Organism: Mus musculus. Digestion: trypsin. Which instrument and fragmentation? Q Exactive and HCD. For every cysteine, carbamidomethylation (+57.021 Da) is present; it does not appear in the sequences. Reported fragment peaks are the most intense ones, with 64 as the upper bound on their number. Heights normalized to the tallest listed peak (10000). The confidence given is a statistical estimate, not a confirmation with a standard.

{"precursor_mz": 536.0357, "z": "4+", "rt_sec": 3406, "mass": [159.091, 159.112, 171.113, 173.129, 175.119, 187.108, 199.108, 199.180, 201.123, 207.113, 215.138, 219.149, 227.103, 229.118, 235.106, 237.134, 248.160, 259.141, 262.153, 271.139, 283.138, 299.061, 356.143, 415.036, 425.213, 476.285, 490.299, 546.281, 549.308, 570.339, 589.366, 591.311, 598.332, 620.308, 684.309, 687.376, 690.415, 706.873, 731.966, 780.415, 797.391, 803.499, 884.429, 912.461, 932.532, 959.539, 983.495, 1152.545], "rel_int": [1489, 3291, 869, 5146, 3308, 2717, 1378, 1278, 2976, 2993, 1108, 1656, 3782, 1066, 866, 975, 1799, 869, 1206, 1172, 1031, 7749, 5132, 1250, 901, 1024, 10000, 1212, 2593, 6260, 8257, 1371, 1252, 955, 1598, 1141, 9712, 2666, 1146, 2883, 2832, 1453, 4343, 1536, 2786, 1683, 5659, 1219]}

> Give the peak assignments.
mz,ion
248.160,y2 +TK
490.299,y3 +K(+114.04)
589.366,y4 +V
690.415,y5 +T
803.499,y6 +L
187.108,b2 +VS
912.461,b8
983.495,b9 +A
159.112,a2
356.143,internal PEE

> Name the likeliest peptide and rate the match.
VSLDVNHFAPEELTVK(+114.04)TK [near certain, 99%]

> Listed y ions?
y2, y3, y4, y5 and y6.

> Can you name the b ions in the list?
b2, b8 and b9.

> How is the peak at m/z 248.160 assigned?
The identity of the m/z 248.160 peak is y2: the last 2 residues (TK), charge 1+.

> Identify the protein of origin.
Heat shock protein beta-1 (Hspb1, P14602), residues 101 to 118.